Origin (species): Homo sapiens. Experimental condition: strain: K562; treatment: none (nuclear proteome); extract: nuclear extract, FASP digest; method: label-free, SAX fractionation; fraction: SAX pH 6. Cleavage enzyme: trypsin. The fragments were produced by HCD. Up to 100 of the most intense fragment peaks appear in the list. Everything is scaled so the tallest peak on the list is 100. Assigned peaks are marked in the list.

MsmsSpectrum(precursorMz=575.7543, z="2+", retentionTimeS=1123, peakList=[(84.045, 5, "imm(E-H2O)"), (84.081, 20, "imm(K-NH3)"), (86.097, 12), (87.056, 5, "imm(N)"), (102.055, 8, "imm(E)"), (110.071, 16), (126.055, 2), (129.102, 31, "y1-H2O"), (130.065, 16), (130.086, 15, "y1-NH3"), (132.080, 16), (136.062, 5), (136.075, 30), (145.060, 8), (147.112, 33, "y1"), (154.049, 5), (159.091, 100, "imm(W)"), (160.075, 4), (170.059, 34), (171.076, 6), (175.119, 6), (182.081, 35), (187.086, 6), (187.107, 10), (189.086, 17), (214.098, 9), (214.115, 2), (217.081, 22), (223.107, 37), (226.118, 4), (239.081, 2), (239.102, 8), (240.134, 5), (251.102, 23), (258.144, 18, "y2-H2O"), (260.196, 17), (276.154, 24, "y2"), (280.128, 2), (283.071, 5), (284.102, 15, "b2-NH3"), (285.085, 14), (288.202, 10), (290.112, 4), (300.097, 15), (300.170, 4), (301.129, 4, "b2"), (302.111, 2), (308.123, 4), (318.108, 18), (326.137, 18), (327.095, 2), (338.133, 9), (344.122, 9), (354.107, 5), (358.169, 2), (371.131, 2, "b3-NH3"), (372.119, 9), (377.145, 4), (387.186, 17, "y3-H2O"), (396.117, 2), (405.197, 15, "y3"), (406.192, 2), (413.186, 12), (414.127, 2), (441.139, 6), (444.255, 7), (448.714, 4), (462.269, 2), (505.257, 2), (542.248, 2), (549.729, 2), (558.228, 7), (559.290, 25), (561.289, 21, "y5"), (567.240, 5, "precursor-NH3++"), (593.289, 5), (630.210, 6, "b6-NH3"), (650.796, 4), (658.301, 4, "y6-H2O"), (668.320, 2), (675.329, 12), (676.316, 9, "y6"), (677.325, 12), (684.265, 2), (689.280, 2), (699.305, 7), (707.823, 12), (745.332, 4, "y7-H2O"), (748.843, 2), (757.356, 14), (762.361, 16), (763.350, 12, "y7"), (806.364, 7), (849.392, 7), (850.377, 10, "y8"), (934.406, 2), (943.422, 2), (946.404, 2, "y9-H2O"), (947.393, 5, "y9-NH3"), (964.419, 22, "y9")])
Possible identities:
#1 WNSSN(+0.98)GVEEK (55%)
#2 WN(+0.98)SSNGVEEK (40%)
Positional isomers that this scan does not fully resolve.
Organism: Homo sapiens